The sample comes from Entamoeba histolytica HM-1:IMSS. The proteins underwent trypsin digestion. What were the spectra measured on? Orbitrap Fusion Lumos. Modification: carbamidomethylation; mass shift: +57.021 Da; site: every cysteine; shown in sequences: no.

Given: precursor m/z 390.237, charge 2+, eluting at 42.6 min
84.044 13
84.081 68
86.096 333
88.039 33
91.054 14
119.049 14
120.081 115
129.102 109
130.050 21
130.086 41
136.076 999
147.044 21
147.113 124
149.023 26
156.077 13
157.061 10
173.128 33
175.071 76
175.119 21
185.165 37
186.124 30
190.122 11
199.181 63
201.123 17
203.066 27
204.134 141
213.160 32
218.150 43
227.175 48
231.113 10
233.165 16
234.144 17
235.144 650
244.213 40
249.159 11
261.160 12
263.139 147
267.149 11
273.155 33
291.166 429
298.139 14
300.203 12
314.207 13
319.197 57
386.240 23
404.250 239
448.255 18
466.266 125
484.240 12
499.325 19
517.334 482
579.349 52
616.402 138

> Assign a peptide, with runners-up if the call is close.
YVILSGK
Reliability: 0.99

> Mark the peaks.
Y immonium = 136.076; a2 = 235.144; y5 = 517.334; y3 = 291.166; L/I immonium = 86.096; y4 = 404.250; b2 = 263.139; y2 = 204.134; y6 = 616.402; y1 = 147.113; y1-18 = 129.102; K-17 immonium = 84.081; int. IL-28 = 199.181; int. IL = 227.175; y1-17 = 130.086; int. VI-28 = 185.165; y3-18 = 273.155; int. LS-28 = 173.128; int. VI = 213.160; y2-18 = 186.124; y4-18 = 386.240; y5-18 = 499.325; int. LS = 201.123; int. ILS = 314.207

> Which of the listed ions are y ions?
y1, y2, y3, y4, y5 and y6.

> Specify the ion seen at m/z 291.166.
The peak at m/z 291.166 is the ion y3, which here means the last 3 residues (SGK), charge 1+.

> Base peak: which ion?
Ion Y immonium is the peak at m/z 136.076: the immonium ion of tyrosine.

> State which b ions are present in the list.
b2.